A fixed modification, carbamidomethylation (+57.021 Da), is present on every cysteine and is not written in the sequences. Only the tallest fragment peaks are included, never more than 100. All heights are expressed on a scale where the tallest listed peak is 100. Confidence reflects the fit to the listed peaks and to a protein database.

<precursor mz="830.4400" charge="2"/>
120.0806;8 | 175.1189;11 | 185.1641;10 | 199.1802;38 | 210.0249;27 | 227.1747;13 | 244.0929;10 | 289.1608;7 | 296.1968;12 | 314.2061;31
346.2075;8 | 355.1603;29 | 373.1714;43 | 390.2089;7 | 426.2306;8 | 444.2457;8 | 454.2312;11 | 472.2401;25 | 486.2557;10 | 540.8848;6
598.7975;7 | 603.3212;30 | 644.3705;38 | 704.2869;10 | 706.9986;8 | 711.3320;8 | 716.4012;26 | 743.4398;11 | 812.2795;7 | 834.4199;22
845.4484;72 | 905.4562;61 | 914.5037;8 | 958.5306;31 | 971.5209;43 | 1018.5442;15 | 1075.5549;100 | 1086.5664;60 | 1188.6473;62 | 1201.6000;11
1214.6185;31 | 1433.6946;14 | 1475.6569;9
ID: VGDTVLGIATQCVQAK
P(correct): 0.90
Modified residues: only the fixed ones | Molecular formula: C70H122N20O24S | Calculated monoisotopic mass: 1658.8662 Da | Mass error: -0.4 ppm | Bonds covered: 7 of 15 | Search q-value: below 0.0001 | Observed mass: 1658.865 Da | Residues the ladder does not order: V1-T4, T10-V13, Q14-K16
Ion assignments: 1075.5549 = y10+, 1188.6473 = y11+, 905.4562 = y8+, 373.1714 = b4+, 644.3705 = y12++, 355.1603 = b4-H2O+, 472.2401 = b5+, 834.4199 = y7+, 1018.5442 = y9+, 454.2312 = b5-H2O+, 444.2457 = a5+, 346.2075 = y3+

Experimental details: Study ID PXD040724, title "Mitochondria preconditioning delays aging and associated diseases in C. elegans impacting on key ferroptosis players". The material is from Caenorhabditis elegans. The study asks whether mild iron depletion, through frataxin silencing or the iron chelator bipyridine, protects C. elegans against hypoxia-, age- and proteotoxicity-induced neuromuscular decline, possibly by counteracting ferroptosis. Proteomics of worm lysates was used to examine the mechanism. Sample details: material: whole worms; extract: tryptic digest of worm lysate. Digest: trypsin. Mass spectrometer used: Q Exactive.